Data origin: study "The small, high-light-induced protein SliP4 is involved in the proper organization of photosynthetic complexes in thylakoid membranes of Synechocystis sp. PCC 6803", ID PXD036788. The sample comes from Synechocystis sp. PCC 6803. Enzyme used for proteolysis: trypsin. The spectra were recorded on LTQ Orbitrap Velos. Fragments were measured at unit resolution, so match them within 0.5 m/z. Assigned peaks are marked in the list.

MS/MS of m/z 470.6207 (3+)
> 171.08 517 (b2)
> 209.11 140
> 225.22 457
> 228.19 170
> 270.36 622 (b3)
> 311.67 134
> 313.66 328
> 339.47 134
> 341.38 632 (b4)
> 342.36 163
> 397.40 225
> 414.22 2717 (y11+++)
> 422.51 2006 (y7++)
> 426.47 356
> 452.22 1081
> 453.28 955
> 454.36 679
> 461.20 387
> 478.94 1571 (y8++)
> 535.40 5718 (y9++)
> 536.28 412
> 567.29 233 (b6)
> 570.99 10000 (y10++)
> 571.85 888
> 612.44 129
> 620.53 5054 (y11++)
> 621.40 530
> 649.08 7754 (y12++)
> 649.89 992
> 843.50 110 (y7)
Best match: IGVALLPNVETKR
Confidence: 0.99
Chemical formula: C63H112N18O18; Precursor mass error: +0.1 ppm; Explained intensity: 82%; Backbone bonds with an ion: 6 of 12; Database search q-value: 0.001; Protein's organism: Synechocystis sp.; Stretches of unproven order: P7-R13